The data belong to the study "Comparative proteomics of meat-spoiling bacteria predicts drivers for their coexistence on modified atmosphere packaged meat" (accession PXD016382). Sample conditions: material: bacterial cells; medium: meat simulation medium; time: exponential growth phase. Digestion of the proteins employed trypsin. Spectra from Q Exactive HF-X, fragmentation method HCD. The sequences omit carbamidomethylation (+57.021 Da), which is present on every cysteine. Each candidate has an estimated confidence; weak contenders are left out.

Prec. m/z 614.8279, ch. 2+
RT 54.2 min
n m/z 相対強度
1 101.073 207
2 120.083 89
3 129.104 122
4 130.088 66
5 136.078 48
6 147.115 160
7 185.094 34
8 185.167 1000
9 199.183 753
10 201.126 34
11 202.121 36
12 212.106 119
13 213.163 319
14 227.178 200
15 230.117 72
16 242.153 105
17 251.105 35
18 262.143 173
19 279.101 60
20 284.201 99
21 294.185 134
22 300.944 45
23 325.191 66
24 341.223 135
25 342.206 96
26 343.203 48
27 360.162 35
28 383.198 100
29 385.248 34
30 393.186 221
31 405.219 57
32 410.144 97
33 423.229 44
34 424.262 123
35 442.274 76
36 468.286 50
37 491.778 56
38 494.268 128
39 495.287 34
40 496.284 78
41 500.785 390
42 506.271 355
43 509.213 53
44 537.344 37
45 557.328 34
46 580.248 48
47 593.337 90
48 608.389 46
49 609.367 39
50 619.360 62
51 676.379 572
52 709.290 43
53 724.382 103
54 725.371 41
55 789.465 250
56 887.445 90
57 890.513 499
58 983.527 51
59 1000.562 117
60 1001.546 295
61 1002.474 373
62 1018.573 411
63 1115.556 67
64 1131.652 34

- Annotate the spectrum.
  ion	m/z
immonium F	120.083
y1-18	129.104
y1-17	130.088
immonium Y	136.078
y1	147.115
a2	199.183
b2	227.178
y2	294.185
b3	342.206
y3-18	405.219
DYM internal	410.144
y3	423.229
y4	494.268
DYMV internal	509.213
y5	593.337
y6	724.382
y7	887.445
y8	1002.474
y9	1115.556

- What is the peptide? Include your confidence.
  IIDYMVAEFK
Confidence: 99%

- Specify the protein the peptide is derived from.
  Chaperone protein DnaK (dnaK, A0AAW8R8X6, Carnobacterium divergens), residues 207 to 216; the same sequence is also encoded elsewhere (other genes: 1).

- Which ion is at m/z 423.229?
  m/z: 423.229 | Ion: y3 | Description: the last 3 residues (EFK), charge 1+